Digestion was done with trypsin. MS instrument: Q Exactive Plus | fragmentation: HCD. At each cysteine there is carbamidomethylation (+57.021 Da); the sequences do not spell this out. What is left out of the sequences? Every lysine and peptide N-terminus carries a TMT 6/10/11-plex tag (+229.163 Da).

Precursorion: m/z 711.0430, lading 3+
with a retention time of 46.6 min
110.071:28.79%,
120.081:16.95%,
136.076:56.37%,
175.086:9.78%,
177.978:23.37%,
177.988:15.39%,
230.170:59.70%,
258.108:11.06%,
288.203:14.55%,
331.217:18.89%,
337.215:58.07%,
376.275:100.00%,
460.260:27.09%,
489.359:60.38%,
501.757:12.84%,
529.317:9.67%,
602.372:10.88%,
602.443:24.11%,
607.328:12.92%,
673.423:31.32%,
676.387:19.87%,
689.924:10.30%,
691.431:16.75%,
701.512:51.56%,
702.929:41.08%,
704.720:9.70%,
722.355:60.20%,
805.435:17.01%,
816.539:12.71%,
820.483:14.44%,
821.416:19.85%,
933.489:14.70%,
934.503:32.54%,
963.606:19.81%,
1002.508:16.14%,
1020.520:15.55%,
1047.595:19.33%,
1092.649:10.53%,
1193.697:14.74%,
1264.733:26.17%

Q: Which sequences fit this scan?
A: IEGFEQSYQEW(ox)LK
Estimated confidence: very likely, 90%
Not ruled out: none found

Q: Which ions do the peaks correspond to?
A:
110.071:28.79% ?,
120.081:16.95% Imm-F,
136.076:56.37% Imm-Y,
175.086:9.78% ?,
177.978:23.37% ?,
177.988:15.39% ?,
230.170:59.70% whole tag,
258.108:11.06% ?,
288.203:14.55% ?,
331.217:18.89% ?,
337.215:58.07% ?,
376.275:100.00% y1,
460.260:27.09% ?,
489.359:60.38% y2,
501.757:12.84% ?,
529.317:9.67% b3,
602.372:10.88% ?,
602.443:24.11% ?,
607.328:12.92% ?,
673.423:31.32% y3-H2O,
676.387:19.87% b4,
689.924:10.30% ?,
691.431:16.75% y3,
701.512:51.56% ?,
702.929:41.08% ?,
704.720:9.70% ?,
722.355:60.20% ?,
805.435:17.01% b5,
816.539:12.71% ?,
820.483:14.44% y4,
821.416:19.85% y11-H2O++,
933.489:14.70% b6,
934.503:32.54% ?,
963.606:19.81% ?,
1002.508:16.14% b7-H2O,
1020.520:15.55% b7,
1047.595:19.33% ?,
1092.649:10.53% ?,
1193.697:14.74% ?,
1264.733:26.17% ?

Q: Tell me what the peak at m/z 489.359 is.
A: m/z 489.359 corresponds to y2, i.e. the last 2 residues (LK), charge 1+.

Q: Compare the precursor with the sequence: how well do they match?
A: Referenced to the computed m/z of 711.0419, the error is +1.5 ppm.

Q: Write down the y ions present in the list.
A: y1, y2, y3 and y4.